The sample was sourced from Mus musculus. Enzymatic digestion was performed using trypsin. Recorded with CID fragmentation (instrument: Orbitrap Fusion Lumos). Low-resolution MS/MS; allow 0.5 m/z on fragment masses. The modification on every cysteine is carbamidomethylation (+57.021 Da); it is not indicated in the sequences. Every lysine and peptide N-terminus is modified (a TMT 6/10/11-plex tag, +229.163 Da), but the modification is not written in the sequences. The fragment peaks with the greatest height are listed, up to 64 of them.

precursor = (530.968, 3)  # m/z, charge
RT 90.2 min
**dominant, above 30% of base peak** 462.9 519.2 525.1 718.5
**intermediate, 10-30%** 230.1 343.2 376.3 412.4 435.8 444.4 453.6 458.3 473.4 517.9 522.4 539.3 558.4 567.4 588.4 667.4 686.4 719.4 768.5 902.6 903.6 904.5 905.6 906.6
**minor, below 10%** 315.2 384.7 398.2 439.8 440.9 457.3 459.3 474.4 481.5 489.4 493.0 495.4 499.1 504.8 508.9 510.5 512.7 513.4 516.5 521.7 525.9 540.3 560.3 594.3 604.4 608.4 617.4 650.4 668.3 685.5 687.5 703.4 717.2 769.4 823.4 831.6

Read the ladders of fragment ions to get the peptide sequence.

Neutral mass 1589.882 Da (precursor m/z 530.968, 3+).

y ladder from the C-terminus, baseline water + proton = 19.018:
y1 376.3: +357.3 = K(+229.16)
y2 539.3: +163.0 = Y
y3 667.4: +128.1 = Q
y4 768.5: +101.1 = T
y5 905.6: +137.1 = H
Step from the final y ion to the whole peptide (MH+): 685.3 = a mass that would fit K(+229.16) + V, after taking off the terminal +229.16

b series, read from the N-terminus, starting from a proton (1.007):
b1 343.2: +342.2 = L/I with the terminal +229.16
b2 458.3: +115.1 = D
b4 686.4: +228.1 = a mass that would fit D + L/I, or E + V, or M + P, or N + N
b5 823.4: +137.0 = H

Result: LD(228.1 Da)HTQYK, incomplete where a mass is shown. Read L as L or I.

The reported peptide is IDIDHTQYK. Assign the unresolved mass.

- ID: calculated 228.111, observed 228.1
Peptide mass: 1589.882 Da (calculated).

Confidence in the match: very strong
Fragment annotation:
- 315.2: a1
- 343.2: b1
- 376.3: y1
- 384.7: y4++
- 412.4: b5++
- 444.4: y5-H2O++
- 453.6: y5++ or b6-H2O++
- 458.3: b2
- 459.3: b2 13C
- 462.9: b6++
- 517.9: b7-H2O++
- 525.1: p-H2O+++
- 539.3: y2
- 540.3: y2 13C
- 558.4: y7-H2O++
- 567.4: y7++
- 608.4: b8++
- 650.4: y3-NH3
- 667.4: y3
- 668.3: y3 13C
- 686.4: b4
- 687.5: b4 13C
- 768.5: y4
- 769.4: y4 13C
- 823.4: b5
- 905.6: y5